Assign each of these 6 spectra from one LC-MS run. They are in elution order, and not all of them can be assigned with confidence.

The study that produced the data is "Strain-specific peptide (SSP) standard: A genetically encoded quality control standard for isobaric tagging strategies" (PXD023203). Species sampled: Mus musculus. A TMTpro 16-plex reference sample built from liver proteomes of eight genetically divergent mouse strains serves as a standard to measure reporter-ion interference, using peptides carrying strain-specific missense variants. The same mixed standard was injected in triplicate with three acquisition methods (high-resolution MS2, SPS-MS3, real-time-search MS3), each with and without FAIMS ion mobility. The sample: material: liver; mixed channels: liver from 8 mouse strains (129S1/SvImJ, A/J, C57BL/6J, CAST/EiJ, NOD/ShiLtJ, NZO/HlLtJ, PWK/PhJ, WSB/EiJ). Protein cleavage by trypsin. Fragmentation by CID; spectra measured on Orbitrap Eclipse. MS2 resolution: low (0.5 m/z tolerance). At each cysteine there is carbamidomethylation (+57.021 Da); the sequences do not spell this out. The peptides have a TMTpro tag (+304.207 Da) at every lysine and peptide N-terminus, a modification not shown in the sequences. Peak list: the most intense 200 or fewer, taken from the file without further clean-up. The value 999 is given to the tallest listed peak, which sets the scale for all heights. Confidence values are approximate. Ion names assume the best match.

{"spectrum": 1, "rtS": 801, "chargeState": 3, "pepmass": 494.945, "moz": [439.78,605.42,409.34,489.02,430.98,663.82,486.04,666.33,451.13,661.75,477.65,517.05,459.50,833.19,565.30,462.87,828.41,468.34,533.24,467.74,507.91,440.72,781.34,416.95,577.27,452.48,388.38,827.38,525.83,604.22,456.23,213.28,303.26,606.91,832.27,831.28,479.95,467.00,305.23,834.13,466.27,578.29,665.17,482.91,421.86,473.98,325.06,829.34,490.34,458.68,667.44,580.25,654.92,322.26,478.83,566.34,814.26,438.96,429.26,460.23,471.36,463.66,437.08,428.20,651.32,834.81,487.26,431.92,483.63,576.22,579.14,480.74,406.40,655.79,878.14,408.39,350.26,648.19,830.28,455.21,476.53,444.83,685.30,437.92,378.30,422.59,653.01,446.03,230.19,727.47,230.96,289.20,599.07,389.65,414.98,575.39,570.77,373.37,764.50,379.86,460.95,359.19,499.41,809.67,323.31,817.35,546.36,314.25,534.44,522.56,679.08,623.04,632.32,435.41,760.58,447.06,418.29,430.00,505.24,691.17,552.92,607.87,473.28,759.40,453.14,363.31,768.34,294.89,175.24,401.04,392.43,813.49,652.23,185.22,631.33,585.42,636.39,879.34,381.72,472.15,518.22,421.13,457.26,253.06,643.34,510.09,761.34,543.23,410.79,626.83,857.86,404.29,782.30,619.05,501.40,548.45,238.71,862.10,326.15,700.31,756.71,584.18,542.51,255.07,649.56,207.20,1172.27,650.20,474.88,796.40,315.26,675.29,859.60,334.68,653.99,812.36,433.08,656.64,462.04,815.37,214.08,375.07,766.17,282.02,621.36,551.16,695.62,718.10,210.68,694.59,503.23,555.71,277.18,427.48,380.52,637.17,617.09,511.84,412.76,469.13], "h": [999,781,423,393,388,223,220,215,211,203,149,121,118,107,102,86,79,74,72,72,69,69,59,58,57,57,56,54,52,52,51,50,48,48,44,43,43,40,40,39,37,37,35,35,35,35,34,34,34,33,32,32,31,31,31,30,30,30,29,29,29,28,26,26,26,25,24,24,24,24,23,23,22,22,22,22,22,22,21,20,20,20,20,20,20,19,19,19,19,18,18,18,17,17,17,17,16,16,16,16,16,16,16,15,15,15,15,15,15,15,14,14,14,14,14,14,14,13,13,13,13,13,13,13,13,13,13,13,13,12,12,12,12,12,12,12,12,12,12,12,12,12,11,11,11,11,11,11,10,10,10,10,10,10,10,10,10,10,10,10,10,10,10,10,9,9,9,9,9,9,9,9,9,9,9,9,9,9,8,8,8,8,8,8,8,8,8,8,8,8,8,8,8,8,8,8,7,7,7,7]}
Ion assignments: 451.13 [y1], 565.30 [y2], 666.33 [y3], 781.34 [y4], 439.78 [y5 2+], 468.34 [b1], 605.42 [b2], 409.34 [b4 2+], 459.50 [b5 2+], 517.05 [b6 2+], 430.98 [y5-H2O 2+], 577.27 [a2], 489.02 [precursor-H2O 3+], 566.34 [y2 13C], 667.44 [y3 13C], 782.30 [y4 13C]
Peptide matches:
1. YHPDTNK - 85%

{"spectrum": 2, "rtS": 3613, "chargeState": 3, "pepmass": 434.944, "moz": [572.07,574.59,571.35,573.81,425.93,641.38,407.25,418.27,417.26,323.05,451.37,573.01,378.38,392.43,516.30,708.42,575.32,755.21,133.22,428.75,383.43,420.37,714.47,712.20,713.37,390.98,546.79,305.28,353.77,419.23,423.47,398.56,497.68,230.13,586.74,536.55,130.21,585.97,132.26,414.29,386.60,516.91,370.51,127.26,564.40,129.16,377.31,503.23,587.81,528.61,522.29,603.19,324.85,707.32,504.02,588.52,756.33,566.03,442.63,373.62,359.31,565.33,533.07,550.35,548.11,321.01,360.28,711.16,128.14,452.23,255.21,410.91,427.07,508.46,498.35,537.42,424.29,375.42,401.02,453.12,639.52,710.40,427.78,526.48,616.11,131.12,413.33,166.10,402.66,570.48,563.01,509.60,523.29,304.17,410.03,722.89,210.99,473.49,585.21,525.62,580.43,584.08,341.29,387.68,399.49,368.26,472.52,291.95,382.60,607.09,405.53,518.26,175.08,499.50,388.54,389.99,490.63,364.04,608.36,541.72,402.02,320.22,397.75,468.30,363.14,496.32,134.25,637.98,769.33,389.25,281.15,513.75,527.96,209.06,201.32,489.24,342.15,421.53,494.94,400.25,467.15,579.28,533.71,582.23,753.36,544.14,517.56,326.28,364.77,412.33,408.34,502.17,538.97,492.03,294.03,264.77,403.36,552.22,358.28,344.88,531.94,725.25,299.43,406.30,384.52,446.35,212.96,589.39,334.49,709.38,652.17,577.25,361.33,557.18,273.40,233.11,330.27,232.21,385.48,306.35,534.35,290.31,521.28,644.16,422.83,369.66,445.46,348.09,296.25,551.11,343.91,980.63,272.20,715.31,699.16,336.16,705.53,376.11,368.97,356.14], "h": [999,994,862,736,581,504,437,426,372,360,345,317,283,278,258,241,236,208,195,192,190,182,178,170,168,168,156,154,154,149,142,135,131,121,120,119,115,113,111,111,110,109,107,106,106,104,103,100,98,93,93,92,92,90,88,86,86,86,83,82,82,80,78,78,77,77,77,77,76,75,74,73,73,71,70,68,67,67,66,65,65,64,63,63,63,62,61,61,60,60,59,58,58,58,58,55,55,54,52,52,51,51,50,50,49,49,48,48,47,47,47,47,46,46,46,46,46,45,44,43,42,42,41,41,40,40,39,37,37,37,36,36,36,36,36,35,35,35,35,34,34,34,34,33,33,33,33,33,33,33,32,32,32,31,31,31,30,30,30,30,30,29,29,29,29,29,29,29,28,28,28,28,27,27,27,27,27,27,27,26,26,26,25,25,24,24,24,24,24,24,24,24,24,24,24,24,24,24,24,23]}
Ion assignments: none
Peptide matches: not identified

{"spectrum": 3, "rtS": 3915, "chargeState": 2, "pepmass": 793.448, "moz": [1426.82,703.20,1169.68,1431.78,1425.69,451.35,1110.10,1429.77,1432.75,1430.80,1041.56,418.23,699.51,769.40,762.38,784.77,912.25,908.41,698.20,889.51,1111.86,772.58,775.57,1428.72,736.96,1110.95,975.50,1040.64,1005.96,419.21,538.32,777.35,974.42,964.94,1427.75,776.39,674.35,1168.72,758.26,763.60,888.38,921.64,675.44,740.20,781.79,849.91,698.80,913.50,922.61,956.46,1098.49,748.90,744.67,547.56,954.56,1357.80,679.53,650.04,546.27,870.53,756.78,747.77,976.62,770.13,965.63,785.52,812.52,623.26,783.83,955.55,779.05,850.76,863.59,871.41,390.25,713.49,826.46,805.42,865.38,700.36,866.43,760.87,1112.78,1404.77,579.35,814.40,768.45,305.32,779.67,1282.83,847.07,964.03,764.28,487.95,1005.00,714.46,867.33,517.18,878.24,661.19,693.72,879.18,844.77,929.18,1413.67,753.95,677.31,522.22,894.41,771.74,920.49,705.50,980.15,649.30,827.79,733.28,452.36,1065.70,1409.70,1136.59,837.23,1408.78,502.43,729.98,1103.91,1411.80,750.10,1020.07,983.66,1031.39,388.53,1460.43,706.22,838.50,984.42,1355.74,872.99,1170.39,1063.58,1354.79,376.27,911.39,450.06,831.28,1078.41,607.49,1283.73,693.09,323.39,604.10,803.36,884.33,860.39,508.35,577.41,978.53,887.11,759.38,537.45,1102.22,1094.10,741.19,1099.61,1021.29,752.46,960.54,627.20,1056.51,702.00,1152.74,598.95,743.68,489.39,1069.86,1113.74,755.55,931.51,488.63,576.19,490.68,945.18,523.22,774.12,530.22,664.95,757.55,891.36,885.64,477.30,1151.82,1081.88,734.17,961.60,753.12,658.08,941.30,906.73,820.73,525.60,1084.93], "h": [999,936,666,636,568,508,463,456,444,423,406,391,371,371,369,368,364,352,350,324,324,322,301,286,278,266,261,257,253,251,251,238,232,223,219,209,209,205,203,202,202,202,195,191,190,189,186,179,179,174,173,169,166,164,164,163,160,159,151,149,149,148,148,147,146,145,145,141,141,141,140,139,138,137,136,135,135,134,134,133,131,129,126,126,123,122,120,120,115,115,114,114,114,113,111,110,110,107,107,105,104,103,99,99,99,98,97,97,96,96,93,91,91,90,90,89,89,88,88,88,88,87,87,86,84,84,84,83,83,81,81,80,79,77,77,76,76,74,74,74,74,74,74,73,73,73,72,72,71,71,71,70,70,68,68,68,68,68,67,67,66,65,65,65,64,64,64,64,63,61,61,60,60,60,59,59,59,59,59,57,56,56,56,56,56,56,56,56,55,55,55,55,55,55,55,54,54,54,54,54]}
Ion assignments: none
Peptide matches: unidentified

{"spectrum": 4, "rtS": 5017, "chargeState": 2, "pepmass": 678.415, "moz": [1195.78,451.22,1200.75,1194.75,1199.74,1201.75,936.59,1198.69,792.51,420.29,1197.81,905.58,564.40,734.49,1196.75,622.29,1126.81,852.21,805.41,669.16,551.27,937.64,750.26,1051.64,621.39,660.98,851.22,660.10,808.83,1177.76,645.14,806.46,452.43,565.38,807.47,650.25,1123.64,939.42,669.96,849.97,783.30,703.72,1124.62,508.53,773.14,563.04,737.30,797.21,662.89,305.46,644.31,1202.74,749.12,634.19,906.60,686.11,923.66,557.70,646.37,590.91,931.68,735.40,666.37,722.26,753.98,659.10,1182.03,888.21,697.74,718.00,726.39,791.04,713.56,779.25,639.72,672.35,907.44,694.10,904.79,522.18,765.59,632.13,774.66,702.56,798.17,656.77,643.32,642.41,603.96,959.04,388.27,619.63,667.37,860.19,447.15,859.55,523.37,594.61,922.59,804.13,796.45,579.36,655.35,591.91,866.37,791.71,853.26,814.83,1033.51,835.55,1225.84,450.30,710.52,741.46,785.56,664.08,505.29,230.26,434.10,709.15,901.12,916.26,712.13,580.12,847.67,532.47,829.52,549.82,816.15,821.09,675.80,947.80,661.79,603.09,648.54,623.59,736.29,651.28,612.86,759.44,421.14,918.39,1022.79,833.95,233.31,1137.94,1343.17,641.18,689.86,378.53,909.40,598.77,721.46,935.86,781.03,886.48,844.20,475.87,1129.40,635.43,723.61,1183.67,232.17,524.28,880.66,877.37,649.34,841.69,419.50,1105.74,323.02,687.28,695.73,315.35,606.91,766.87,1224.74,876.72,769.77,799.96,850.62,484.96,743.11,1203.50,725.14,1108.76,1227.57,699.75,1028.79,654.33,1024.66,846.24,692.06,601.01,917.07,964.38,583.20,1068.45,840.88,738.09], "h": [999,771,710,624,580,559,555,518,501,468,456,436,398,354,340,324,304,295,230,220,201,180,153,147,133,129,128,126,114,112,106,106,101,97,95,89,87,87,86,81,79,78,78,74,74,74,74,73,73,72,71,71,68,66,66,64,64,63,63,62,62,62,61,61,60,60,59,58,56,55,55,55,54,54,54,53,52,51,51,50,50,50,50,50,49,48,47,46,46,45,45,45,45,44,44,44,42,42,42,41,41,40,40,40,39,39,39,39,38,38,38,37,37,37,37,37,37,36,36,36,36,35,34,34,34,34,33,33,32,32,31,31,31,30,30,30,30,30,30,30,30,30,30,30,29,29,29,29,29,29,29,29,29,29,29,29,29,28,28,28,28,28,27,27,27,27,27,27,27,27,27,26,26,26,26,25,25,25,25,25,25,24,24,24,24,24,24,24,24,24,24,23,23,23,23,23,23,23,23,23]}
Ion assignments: 451.22 [y1], 564.40 [y2], 734.49 [y4], 805.41 [y5], 936.59 [y6], 420.29 [b1], 551.27 [b2], 622.29 [b3], 792.51 [b5], 905.58 [b6], 669.16 [precursor-H2O 2+], 421.14 [b1 13C], 565.38 [y2 13C], 735.40 [y4 13C], 806.46 [y5 13C], 906.60 [b6 13C], 937.64 [y6 13C]
Peptide matches:
1. DMAGLLK - 55%

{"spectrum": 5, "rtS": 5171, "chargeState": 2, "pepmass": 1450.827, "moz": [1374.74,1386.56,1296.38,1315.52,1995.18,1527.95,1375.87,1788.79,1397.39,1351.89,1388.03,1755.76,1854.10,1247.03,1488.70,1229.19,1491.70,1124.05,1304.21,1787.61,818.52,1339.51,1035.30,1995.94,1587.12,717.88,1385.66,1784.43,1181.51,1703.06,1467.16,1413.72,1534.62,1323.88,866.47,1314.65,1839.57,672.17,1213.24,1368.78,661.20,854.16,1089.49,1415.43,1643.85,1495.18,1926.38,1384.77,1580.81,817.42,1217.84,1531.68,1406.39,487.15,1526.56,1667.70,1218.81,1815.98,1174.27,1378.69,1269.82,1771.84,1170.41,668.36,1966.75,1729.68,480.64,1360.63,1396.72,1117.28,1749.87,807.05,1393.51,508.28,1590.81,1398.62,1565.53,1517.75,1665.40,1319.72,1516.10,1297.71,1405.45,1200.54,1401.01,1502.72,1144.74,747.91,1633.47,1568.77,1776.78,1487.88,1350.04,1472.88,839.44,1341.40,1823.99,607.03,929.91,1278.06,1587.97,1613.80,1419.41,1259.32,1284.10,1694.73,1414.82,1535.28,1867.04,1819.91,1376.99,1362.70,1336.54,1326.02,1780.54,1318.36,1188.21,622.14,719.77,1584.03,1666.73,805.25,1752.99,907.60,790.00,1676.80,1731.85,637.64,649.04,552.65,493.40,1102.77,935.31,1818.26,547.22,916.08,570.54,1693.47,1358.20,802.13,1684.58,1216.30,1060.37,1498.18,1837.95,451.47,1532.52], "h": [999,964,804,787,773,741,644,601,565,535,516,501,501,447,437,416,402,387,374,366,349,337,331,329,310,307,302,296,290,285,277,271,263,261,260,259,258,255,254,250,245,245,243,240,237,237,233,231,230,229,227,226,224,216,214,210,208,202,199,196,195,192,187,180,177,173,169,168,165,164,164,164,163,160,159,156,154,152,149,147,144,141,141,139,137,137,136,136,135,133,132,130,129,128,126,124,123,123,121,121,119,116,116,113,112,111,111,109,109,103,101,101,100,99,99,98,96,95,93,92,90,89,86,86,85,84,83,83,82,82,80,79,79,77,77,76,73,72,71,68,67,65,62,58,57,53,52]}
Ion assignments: 451.47 [y1], 508.28 [y2], 1035.30 [y7], 1374.74 [y10], 1487.88 [y11], 1587.12 [y12], 661.20 [b3], 817.42 [b5], 1314.65 [b10], 1413.72 [b11], 1752.99 [b14], 1297.71 [b10-NH3], 1396.72 [b11-NH3], 1837.95 [a15], 1375.87 [y10 13C], 1414.82 [b11 13C], 1587.97 [y12 13C]
Peptide matches:
1. QLDGVPATIDVLPEIVEAVEGK - 85%

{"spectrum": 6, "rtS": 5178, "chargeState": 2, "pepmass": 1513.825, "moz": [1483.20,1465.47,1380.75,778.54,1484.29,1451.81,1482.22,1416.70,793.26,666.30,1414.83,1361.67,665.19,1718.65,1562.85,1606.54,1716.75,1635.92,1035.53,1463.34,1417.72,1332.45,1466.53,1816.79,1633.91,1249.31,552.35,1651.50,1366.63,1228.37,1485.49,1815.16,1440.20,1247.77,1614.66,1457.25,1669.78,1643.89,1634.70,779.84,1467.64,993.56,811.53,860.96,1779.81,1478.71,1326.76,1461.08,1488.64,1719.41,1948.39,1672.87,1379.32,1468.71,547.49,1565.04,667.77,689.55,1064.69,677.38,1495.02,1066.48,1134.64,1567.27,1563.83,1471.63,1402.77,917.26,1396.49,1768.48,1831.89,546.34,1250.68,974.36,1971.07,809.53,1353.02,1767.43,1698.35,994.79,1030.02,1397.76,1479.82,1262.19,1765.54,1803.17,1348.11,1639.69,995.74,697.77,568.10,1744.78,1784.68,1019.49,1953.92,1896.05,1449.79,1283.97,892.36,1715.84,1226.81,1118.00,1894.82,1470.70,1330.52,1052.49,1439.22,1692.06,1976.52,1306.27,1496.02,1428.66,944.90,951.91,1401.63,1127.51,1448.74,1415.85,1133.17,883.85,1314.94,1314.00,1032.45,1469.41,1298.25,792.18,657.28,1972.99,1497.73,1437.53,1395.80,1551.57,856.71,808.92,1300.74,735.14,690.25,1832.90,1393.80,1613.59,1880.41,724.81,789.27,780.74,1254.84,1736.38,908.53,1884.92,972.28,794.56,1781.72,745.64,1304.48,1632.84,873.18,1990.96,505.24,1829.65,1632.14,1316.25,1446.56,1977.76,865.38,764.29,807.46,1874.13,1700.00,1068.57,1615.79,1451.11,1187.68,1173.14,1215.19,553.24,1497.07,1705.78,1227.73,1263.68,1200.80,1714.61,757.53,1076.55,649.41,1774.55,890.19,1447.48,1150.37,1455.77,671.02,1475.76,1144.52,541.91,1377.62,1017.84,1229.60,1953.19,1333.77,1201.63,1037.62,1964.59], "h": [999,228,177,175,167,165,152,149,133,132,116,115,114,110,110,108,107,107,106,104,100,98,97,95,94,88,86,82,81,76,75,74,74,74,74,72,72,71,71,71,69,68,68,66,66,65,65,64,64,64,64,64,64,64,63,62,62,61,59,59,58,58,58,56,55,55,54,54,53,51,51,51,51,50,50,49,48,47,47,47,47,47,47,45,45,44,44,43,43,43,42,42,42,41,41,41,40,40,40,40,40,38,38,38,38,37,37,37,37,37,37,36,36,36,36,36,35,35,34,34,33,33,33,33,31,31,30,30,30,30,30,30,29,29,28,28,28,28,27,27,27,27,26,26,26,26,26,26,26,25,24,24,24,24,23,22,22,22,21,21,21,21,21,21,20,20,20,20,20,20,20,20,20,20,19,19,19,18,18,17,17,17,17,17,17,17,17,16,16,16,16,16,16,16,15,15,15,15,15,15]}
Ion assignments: 552.35 [y2], 778.54 [y4], 1226.81 [y8], 1414.83 [y10], 546.34 [b2], 677.38 [b3], 1035.53 [b6], 1134.64 [b7], 1377.62 [b9-NH3], 1448.74 [b10-NH3], 649.41 [a3], 1366.63 [a9], 553.24 [y2 13C], 1227.73 [y8 13C], 1415.85 [y10 13C]
Peptide matches:
1. QLMDNEVLM[Oxidation]AFTSYATIILTK - 90%